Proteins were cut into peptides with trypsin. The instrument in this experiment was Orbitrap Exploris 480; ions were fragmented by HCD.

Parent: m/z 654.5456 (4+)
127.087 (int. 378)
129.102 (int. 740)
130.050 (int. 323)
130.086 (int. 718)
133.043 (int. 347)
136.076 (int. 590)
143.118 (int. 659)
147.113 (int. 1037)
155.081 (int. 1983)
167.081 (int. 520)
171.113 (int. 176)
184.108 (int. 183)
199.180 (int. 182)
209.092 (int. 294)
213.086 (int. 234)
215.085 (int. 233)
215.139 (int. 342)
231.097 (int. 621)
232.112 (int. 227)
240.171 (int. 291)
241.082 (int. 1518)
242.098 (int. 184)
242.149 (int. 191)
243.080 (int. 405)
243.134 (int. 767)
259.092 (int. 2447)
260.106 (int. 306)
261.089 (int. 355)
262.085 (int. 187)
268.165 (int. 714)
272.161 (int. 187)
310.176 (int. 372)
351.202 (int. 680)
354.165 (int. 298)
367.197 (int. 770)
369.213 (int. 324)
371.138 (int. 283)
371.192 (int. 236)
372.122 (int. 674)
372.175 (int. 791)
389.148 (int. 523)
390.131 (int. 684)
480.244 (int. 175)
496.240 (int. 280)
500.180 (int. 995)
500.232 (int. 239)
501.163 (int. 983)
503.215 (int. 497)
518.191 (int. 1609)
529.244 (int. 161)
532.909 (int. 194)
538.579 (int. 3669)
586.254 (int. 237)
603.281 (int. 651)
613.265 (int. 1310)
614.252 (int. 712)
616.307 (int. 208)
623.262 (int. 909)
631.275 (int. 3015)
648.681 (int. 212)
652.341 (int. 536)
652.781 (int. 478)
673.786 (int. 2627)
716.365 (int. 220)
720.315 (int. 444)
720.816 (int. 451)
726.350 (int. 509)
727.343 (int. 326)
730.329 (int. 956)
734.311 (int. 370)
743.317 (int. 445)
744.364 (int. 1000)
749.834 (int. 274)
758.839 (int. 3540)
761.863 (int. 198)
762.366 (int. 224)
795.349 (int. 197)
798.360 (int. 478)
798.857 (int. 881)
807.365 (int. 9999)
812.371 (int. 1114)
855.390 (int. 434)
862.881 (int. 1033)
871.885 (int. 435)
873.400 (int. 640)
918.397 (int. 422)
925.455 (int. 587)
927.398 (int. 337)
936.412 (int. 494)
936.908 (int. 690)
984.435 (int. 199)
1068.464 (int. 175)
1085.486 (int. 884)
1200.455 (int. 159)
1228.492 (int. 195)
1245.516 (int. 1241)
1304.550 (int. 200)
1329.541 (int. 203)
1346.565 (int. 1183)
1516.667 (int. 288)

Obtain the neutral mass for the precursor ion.
First m/z − 1.00728, then × 4: 2614.153 Da.

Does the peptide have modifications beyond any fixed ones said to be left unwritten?
Affirmative: carbamidomethylation on C13, carbamidomethylation on C14 and carbamidomethylation on C16.

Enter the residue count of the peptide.
21 residues in total.

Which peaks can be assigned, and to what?
  147.113 y1
  310.176 y2
  367.197 y3
  496.240 y4
  652.341 y5
  812.371 y6
  925.455 y7
  1085.486 y8
  1245.516 y9
  623.262 y9(2+)
  1346.565 y10
  673.786 y10(2+)
  730.329 y11(2+)
  1516.667 y12
  758.839 y12(2+)
  807.365 y13(2+)
  538.579 y13(3+)
  871.885 y14(2+)
  936.412 y15(2+)
  260.106 b2
  389.148 b3
  518.191 b4
  631.275 b5
  744.364 b6
  873.400 b7
  129.102 y1-H2O
  130.086 y1-NH3
  795.349 y6-NH3
  1068.464 y8-NH3
  1228.492 y9-NH3
  1329.541 y10-NH3
  749.834 y12-H2O(2+)
  798.360 y13-H2O(2+)
  798.857 y13-NH3(2+)
  862.881 y14-H2O(2+)
  927.398 y15-H2O(2+)
  242.098 b2-H2O
  243.080 b2-NH3
  371.138 b3-H2O
  372.122 b3-NH3
  500.180 b4-H2O
  501.163 b4-NH3
  613.265 b5-H2O
  614.252 b5-NH3
  726.350 b6-H2O
  855.390 b7-H2O
  984.435 b8-H2O
  232.112 a2
  603.281 a5
  716.365 a6
  127.087 PG-CO internal
  143.118 GL-CO internal
  155.081 PG internal
  171.113 GL internal
  215.139 LT internal
  231.097 EE-CO internal
  241.082 EE-H2O internal
  243.134 EL internal
  259.092 EE internal
  261.089 ME internal
  262.085 TC[+57.0215] internal
  268.165 PGL internal
  272.161 GLT internal
  354.165 EEL-H2O internal
  369.213 PGLT internal
  372.175 EEL internal
  390.131 MEE internal
  503.215 MEEL internal
  529.244 PGLTC[+57.0215] internal
  133.043 imm. C(cam)
  136.076 imm. Y
  936.908 y15(2+) 13C

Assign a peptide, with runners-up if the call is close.
QMEELIEEPGLTC[+57.0215]C[+57.0215]IC[+57.0215]REGYK [secure, 99%]

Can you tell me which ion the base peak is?
m/z: 807.365 | Ion: y13(2+) | Description: the last 13 residues (PGLTCCICREGYK), charge 2+

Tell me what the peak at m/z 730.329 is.
Peak at m/z 730.329, assigned y11(2+): the last 11 residues (LTCCICREGYK), charge 2+.